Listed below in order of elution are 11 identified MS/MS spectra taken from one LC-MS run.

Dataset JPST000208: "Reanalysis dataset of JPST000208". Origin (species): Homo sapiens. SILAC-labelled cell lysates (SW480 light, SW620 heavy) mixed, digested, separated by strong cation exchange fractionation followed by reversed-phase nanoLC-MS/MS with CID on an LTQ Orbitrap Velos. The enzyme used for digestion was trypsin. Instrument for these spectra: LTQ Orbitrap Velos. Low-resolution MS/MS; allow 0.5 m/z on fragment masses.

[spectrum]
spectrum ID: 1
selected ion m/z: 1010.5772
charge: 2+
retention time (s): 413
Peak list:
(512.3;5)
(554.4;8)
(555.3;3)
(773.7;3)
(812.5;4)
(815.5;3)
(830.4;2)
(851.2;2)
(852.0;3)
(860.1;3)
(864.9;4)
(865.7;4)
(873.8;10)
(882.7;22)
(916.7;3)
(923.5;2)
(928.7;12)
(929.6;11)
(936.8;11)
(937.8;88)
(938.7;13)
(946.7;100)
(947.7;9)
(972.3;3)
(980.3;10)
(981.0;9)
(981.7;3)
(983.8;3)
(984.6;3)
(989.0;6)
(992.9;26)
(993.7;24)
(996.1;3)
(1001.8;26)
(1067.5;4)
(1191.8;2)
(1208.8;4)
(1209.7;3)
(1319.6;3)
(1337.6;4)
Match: RAVAREESGKPGAHVTVKK
Certainty: 0.90
Modifications: none; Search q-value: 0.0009; Protein's organism: Homo sapiens
Labelled peaks:
936.8,y9
1208.8,y12
554.4,b5
812.5,b7
873.8,b17^2+
937.8,b18^2+
1191.8,y12-NH3
928.7,b18-H2O^2+ or a9
1001.8,parent-H2O^2+
555.3,b5 iso1
1209.7,y12 iso1

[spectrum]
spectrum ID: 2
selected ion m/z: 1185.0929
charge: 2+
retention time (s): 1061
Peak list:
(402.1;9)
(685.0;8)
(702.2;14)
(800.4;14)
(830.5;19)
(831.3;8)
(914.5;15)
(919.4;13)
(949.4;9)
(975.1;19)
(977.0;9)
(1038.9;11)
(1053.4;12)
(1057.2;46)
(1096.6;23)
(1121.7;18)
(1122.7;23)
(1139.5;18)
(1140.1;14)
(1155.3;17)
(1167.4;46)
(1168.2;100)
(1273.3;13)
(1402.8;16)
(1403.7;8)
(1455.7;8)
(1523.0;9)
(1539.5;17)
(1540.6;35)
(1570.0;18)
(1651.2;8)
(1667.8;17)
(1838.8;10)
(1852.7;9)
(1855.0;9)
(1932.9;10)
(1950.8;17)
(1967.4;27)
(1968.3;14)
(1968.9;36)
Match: KKFQGIKHEC[Carbamidomethyl]QANGPEDLNR
Certainty: 0.99
Modifications: carbamidomethylation on C10; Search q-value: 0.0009; Protein's organism: Homo sapiens
Labelled peaks:
402.1,y3
800.4,y7
914.5,y8
1273.3,y11
1402.8,y12
1539.5,y13
1667.8,y14
919.4,y16^2+
1057.2,y18^2+
830.5,b7
1096.6,b9
1455.7,b12
1570.0,b13
949.4,b8-H2O
1950.8,b17-NH3
702.2,b6 or y12^2+
1403.7,y12 iso1

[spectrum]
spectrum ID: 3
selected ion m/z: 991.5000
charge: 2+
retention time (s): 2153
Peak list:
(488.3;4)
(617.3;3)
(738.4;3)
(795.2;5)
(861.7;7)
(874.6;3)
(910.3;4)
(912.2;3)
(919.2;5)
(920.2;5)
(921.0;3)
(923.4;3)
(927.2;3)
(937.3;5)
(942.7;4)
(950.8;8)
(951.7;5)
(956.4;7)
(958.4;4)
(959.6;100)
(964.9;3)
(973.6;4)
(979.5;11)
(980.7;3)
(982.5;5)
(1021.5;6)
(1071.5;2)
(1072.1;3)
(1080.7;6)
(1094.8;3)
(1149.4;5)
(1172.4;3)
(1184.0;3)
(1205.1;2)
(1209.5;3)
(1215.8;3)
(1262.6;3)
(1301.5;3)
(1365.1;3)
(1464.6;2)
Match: M[Oxidation]LKEWEKFQEEAKNR
Certainty: 0.90
Modifications: oxidation on M1; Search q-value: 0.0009; Protein's organism: Homo sapiens
Labelled peaks:
488.3,y4
617.3,y5
1021.5,y8
982.5,parent-H2O^2+

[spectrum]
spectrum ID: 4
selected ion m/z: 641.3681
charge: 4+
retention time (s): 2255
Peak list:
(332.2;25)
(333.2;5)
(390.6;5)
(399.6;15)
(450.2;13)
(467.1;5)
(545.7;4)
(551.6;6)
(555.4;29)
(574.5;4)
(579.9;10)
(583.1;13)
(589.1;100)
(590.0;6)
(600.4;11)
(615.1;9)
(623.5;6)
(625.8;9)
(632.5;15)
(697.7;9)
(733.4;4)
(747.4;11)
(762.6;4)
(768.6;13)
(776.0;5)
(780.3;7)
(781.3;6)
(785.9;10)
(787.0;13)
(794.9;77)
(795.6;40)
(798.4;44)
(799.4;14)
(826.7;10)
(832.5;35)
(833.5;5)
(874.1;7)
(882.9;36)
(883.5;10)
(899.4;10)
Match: LKHRPDGKYVVVTGITPTPLGEGK
Certainty: 0.90
Modifications: none; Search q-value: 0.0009; Protein's organism: Homo sapiens
Labelled peaks:
600.4,y6
798.4,y8
399.6,y8^2+
899.4,y9
450.2,y9^2+
632.5,b5
776.0,b14^2+
832.5,b15^2+
555.4,b15^3+
882.9,b16^2+
589.1,b16^3+
780.3,y8-H2O
874.1,b16-H2O^2+
747.4,b6 or b13^2+
799.4,y8 iso1

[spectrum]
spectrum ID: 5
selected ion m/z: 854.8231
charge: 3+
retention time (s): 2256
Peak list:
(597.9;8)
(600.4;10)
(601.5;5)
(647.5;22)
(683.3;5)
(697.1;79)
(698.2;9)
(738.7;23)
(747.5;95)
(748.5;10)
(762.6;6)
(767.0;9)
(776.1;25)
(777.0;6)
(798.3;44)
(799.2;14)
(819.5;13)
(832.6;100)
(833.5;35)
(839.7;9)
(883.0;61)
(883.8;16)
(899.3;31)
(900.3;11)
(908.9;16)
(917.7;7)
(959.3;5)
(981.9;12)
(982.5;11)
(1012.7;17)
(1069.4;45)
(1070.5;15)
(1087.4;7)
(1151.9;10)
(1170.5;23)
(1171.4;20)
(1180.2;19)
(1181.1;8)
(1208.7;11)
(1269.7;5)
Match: LKHRPDGKYVVVTGITPTPLGEGK
Certainty: 0.99
Modifications: none; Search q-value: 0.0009; Protein's organism: Homo sapiens
Labelled peaks:
798.3,y8
899.3,y9
1012.7,y10
1069.4,y11
1170.5,y12
1269.7,y13
908.9,y18^2+
597.9,b10^2+
647.5,b11^2+
697.1,b12^2+
776.1,b14^2+
832.6,b15^2+
883.0,b16^2+
981.9,b18^2+
1087.4,b20^2+
1180.2,b22^2+
1208.7,b23^2+
683.3,y7-H2O
767.0,b14-H2O^2+
747.5,b13^2+ or b6
799.2,y8 iso1
900.3,y9 iso1
1070.5,y11 iso1
1171.4,y12 iso1

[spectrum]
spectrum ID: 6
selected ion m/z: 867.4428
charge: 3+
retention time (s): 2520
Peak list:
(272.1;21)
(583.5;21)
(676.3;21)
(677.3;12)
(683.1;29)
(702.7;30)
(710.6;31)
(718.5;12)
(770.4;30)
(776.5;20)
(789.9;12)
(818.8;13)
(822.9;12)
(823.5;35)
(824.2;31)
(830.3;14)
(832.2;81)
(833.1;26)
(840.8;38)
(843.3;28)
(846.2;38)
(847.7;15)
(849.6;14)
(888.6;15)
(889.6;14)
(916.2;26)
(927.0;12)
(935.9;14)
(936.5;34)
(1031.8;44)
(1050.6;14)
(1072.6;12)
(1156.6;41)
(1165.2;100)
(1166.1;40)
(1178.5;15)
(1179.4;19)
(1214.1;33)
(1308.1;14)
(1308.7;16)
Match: RDPGNTEPVKAKEELIFHC[Carbamidomethyl]GFR
Certainty: 0.99
Modifications: carbamidomethylation on C19; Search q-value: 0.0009; Protein's organism: Homo sapiens
Labelled peaks:
676.3,y5
823.5,y6
936.5,y7
1178.5,y9
718.5,y11^2+
916.2,y15^2+
1165.2,y20^2+
272.1,b2
770.4,b7
583.5,b11^2+
776.5,b14^2+
1031.8,b18^2+
1214.1,b21^2+
677.3,y5 iso1

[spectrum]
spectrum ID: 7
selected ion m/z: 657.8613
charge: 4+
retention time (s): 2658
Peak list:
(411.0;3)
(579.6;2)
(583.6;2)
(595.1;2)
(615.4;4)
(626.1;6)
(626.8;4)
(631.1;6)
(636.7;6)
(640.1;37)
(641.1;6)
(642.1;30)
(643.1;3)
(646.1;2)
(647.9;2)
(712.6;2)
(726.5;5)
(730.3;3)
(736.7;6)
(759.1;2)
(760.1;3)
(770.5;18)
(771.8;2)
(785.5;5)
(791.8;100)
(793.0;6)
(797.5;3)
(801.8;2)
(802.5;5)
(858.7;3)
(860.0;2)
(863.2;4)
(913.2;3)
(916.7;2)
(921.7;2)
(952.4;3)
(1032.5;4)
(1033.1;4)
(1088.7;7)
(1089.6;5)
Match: AGKPVIC[Carbamidomethyl]ATQMLESM[Oxidation]IKKPRPTR
Certainty: 0.95
Modifications: carbamidomethylation on C7 and oxidation on M15; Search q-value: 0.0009; Protein's organism: Homo sapiens
Labelled peaks:
916.7,y15^2+
1088.7,y18^2+
791.8,y20^3+
726.5,b7
797.5,b8

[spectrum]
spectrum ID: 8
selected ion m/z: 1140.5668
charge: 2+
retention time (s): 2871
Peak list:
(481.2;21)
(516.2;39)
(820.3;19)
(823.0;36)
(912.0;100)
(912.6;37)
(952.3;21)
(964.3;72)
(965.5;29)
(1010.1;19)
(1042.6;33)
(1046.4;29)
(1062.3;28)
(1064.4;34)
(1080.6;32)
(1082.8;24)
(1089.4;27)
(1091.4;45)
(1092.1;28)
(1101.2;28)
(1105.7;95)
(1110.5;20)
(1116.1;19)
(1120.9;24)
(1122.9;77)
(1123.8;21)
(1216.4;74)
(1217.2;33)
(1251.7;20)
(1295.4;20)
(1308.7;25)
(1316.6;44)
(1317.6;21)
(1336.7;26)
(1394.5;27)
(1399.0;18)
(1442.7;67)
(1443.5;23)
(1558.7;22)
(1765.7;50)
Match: SIAADHKDLIHDVSFDFHGR
Certainty: 0.90
Modifications: none; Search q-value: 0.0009; Protein's organism: Homo sapiens
Labelled peaks:
516.2,y4
964.3,y8
1216.4,y10
1442.7,y12
912.0,y15^2+
1064.4,b10
1316.6,b12
820.3,b8-H2O
1046.4,b10-H2O
965.5,y8 iso1
1217.2,y10 iso1
1317.6,b12 iso1
1443.5,y12 iso1

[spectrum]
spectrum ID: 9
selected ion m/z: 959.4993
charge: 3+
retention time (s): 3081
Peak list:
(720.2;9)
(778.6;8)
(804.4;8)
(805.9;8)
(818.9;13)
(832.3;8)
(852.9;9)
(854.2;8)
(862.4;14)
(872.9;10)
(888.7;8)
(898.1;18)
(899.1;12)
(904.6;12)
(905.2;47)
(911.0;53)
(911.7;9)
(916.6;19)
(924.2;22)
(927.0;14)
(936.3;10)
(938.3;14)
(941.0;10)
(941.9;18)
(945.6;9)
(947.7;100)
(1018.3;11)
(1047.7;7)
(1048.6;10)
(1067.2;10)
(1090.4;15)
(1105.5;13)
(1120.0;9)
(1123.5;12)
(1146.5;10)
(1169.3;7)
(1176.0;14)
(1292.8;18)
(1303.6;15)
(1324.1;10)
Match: EFGGGHIKDEVFGTVKEDVSLHGYKK
Certainty: 0.90
Modifications: none; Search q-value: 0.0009; Protein's organism: Homo sapiens
Labelled peaks:
832.3,y7
1090.4,y19^2+
1123.5,b21^2+
911.0,b25^3+
778.6,b15-H2O^2+

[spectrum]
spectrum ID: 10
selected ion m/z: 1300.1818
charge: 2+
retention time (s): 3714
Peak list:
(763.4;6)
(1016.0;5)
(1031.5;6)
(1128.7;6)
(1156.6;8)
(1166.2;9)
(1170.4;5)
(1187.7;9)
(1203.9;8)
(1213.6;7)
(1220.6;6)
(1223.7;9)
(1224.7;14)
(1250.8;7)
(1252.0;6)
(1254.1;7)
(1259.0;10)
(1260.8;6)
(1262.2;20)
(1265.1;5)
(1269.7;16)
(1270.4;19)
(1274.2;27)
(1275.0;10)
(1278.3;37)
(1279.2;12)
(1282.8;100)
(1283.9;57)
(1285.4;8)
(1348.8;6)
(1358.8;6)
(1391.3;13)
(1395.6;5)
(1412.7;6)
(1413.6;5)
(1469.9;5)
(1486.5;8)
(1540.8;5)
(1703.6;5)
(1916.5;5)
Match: RLNHYVLYKAVQGFFTSNNATR
Certainty: 0.90
Modifications: none; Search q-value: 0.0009; Protein's organism: Homo sapiens
Labelled peaks:
763.4,y7
1412.7,y13
1540.8,y14
1187.7,b9
1259.0,b10
1224.7,y11-H2O
1395.6,y13-NH3
1413.6,y13 iso1

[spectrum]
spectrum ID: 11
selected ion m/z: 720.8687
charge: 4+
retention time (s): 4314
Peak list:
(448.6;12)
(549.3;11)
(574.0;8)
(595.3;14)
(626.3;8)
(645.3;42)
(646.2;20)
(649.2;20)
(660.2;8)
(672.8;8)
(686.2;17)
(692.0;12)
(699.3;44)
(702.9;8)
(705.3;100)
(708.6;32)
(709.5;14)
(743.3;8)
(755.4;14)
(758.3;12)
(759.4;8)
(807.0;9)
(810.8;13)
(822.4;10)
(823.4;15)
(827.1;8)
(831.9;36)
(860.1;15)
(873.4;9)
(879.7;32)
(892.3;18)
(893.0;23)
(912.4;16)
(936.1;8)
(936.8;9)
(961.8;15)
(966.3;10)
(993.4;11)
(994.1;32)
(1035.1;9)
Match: M[Oxidation]REVC[Carbamidomethyl]DEVKAHLLADMAHISGLVAAK
Certainty: 0.98
Modifications: oxidation on M1 and carbamidomethylation on C5; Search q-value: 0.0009; Protein's organism: Homo sapiens
Labelled peaks:
645.3,y7
758.3,y8
966.3,y10
549.3,y11^2+
699.3,y14^2+
755.4,y15^2+
649.2,y19^3+
936.1,b7
1035.1,b8
743.3,b12^2+
892.3,b15^2+
595.3,b15^3+
993.4,b17^2+
708.6,b18^3+
831.9,b22^3+
686.2,b11^2+ or y20-H2O^3+
692.0,b5 or y20^3+
646.2,y7 iso1